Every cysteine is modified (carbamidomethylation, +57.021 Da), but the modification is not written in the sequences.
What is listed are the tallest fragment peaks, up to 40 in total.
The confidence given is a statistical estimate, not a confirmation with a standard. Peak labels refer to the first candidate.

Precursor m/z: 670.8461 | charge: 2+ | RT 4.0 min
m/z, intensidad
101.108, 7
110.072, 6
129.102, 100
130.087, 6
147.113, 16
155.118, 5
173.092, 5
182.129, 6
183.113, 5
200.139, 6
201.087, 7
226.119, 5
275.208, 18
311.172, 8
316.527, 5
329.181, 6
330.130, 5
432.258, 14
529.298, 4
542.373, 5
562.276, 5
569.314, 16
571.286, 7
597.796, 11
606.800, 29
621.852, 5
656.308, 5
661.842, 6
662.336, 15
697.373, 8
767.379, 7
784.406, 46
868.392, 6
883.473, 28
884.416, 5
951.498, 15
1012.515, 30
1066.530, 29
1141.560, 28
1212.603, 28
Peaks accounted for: a1 (101.108), imm(H) (110.072), y1-H2O (129.102), y1-NH3 (130.087), y1 (147.113), internal-AE-CO (173.092), b2-H2O (182.129), b2-NH3 (183.113), b2 (200.139), internal-AE (201.087), b3-H2O (311.172), b3 (329.181), internal-AEE (330.130), y3 (432.258), y9-H2O(2+) (562.276), y4 (569.314), y9(2+) (571.286), b10(2+) (597.796), y10(2+) (606.800), precursor-H2O(2+) (661.842), precursor-NH3(2+) (662.336), y5 (697.373), y6-NH3 (767.379), y6 (784.406), y7 (883.473), y8 (1012.515), y9 (1141.560), y10 (1212.603)
Peptide: KAEEVSQHREK - 90%
Mods: none
Matched intensity: 81%
Cleavages seen: 9 of 10
Protein: Transport and Golgi organization protein 1 homolog (Mia3, Q8BI84)
Location: 156-166
Species: Mus musculus
Observed mass: 1339.678 Da
Residues whose order the peaks leave open: R9-E10

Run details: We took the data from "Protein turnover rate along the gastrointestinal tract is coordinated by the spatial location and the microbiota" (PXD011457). This sample is of Mus musculus origin. Recorded for this sample: fraction: SAX fraction pH 11. The digestion used trypsin. Method used for fragmentation: HCD.